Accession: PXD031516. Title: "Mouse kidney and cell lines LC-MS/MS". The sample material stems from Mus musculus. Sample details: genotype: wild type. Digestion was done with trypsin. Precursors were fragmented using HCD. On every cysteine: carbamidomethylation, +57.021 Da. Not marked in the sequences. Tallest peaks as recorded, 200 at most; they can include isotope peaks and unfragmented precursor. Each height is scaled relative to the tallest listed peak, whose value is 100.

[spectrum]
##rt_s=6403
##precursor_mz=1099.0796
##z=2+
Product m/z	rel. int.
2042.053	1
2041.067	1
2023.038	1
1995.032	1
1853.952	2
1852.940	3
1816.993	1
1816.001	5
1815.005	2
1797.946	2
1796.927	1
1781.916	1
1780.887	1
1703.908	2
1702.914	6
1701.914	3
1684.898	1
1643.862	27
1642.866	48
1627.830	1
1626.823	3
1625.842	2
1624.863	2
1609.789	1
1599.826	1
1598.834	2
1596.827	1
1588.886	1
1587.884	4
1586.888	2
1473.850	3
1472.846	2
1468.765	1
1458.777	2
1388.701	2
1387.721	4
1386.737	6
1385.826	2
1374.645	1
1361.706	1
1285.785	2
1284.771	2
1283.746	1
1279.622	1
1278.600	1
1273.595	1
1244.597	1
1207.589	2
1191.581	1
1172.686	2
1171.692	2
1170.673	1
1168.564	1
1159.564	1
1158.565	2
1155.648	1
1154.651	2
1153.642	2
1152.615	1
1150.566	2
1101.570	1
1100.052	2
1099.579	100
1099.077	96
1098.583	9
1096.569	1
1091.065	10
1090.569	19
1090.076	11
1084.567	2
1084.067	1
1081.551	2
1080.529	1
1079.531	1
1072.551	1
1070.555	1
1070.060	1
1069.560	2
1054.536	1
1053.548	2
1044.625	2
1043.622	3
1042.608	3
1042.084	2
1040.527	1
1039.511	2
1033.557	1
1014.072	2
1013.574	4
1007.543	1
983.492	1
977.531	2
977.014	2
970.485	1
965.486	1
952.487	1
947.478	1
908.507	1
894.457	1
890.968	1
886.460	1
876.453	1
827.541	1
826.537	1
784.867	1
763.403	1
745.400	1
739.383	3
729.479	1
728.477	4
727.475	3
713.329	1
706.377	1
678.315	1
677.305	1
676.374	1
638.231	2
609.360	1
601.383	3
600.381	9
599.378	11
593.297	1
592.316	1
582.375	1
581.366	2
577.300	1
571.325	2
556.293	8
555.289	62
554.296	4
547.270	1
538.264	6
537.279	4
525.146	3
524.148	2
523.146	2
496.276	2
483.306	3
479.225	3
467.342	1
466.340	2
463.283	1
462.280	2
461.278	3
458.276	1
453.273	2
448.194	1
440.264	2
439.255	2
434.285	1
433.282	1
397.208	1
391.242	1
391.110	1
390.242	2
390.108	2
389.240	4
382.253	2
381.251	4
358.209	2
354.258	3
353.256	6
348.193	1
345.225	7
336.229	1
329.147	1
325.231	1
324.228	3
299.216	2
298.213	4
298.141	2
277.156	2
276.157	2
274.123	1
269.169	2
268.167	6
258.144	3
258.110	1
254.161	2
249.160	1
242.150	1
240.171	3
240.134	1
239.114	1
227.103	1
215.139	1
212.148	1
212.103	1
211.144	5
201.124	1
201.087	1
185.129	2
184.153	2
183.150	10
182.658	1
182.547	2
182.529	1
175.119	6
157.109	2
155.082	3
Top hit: RPVSDPSPFLGLCSIPEGIR (0.90)
Monoisotopic mass: 2196.1361 Da
Cleavages seen: 11 of 19
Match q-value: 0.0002
Species: Mus musculus
Residues whose order the peaks leave open: V3-D5, P6-S7, L12-I15, P16-E17, G18-I19
Fragment annotation:
- 157.11: y1-H2O
- 175.12: y1
- 183.15: internal-IP-CO
- 184.15: internal-IP-CO M+1
- 201.12: internal-SI
- 211.14: internal-IP
- 212.15: internal-IP M+1
- 227.10: internal-PE
- 254.16: b2
- 274.12: internal-LC
- 345.23: y3
- 397.21: internal-IPEG
- 537.28: b5-H2O
- 538.26: b5-NH3
- 554.30: y5-NH3
- 555.29: b5
- 556.29: b5 M+1
- 571.33: y5
- 577.30: b11²⁺
- 739.38: b7
- 965.49: b9-H2O
- 983.49: b9
- 1079.53: b10-NH3
- 1080.53: b10-NH3 M+1
- 1084.57: y10-NH3
- 1090.08: precursor-H2O²⁺
- 1090.57: precursor-NH3²⁺
- 1091.07: precursor-NH3²⁺ M+1
- 1096.57: b10
- 1099.08: precursor²⁺
- 1099.58: precursor²⁺ M+1
- 1101.57: y10
- 1361.71: y12
- 1458.78: y13
- 1598.83: a15
- 1599.83: a15 M+1
- 1609.79: b15-NH3
- 1624.86: y15-H2O
- 1625.84: y15-NH3
- 1626.82: b15
- 1627.83: b15 M+1
- 1642.87: y15
- 1643.86: y15 M+1
- 1852.94: b17
- 1853.95: b17 M+1
- 1995.03: a19
- 2023.04: b19
- 2041.07: y19
- 2042.05: y19 M+1
Looks chimeric with: IGPILDNSTLQSEVKPILEK, charge 2, m/z 1097.62; its peaks: b3 268.17, y2 276.16, b4 381.25, y3 389.24, y5 599.38, b6 609.36, y6 727.48, y7 826.54, y10 1170.67